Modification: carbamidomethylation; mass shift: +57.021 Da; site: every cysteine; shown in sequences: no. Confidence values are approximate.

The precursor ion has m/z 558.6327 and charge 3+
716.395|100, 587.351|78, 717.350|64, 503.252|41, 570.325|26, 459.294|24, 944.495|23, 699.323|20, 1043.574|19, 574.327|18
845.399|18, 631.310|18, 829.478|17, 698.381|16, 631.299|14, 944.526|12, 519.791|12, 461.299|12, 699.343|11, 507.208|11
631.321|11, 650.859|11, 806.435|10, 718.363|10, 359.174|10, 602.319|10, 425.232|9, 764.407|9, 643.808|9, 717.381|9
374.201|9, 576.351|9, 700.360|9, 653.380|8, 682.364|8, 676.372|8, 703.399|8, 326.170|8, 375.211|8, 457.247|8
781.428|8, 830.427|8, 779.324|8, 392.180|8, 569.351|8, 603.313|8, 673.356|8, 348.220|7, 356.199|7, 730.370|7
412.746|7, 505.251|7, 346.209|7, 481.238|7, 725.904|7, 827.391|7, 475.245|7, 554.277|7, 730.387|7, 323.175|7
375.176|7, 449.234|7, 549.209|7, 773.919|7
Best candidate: GAPLYEVDIEQLQAK (0.99)
Modified residues: none
Chemical formula: C75H120N18O25
Calculated mass: 1672.8672 Da
Mass error: +5.4 ppm
Intensity explained: 56%
Cleavages seen: 7 of 14
Taxon: Chryseobacterium nematophagum
Precursor neutral mass: 1672.876 Da
Ions assigned: y3 346.209, int. YEV 392.180, y4 459.294, int. PLYE 503.252, int. YEVD 507.208, y5-NH3 570.325, y5 587.351, int. PLYEV 602.319, a6 603.313, b6 631.310, y6-H2O 698.381, y6 716.395, int. PLYEVD 717.350, b7 730.370, y13-H2O²⁺ 764.407, b8-H2O 827.391, y7 829.478, b8 845.399, y8 944.495, y9 1043.574

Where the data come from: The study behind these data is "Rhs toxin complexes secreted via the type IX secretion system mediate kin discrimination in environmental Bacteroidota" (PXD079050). The sample material stems from Chryseobacterium nematophagum. The protein sample was treated with trypsin for digestion. The measurements were made on timsTOF HT.